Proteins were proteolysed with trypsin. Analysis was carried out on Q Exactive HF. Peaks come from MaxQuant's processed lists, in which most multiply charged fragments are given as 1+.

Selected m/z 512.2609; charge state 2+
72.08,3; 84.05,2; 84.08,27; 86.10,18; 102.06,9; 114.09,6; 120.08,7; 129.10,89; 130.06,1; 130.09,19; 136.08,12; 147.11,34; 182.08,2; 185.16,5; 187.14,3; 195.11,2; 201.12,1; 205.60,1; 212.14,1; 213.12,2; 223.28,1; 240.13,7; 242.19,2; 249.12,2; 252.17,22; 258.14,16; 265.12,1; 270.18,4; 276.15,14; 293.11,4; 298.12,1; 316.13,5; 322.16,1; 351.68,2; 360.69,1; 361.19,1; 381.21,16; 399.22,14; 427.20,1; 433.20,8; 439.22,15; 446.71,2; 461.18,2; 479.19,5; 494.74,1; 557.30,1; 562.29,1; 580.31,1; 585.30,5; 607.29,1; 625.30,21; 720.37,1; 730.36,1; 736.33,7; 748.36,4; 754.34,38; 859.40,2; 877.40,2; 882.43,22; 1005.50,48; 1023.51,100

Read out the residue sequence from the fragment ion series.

Precursor m/z 512.2609, charge 2+, neutral mass 1022.507 Da.

In the y series, reading runs from the C-terminus and begins at water plus a proton (19.018):
y1 147.11: +128.09 = K
y2 276.15: +129.04 = E
y3 439.22: +163.07 = Y
y4 625.30: +186.08 = W
y5 754.34: +129.04 = E
y6 882.43: +128.09 = K
Step from the final y ion to the whole peptide (MH+): 141.08 = L/I with the terminal +27.99

With a proton (1.007) as the starting point, the b ladder from the N-terminus reads:
b2 270.18: +269.17 = a mass that would fit L/I + R
b3 399.22: +129.04 = E
b4 585.30: +186.08 = W
b5 748.36: +163.06 = Y
b6 877.40: +129.04 = E
The gap from the last b ion to the whole peptide (MH+, less water) is 128.10, which corresponds to K

Matched peptide: [Formyl]-IKEWYEK. Calculated mass: 1022.507 Da. These steps cannot tell L from I.

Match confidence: 90%
Peak labels: E-H2O immonium 84.05, K-NH3 immonium 84.08, L/I immonium 86.10, E immonium 102.06, a(1) 114.09, y(1)-H2O 129.10, y(1)-NH3 130.09, Y immonium 136.08, y(1) 147.11, a(2) 242.19, b(2)-H2O 252.17, y(2)-H2O 258.14, int. YE-CO 265.12, b(2) 270.18, y(2) 276.15, int. YE 293.11, int. EW-H2O 298.12, int. EW 316.13, b(3)-H2O 381.21, b(3) 399.22, y(6)-NH3²⁺ 433.20, y(3) 439.22, int. EWY-H2O 461.18, int. EWY 479.19, a(4) 557.30, b(4) 585.30, y(4)-H2O 607.29, y(4) 625.30, a(5) 720.37, b(5)-H2O 730.36, y(5)-H2O 736.33, b(5) 748.36, y(5) 754.34, b(6)-H2O 859.40, b(6) 877.40, y(6) 882.43, p 1023.51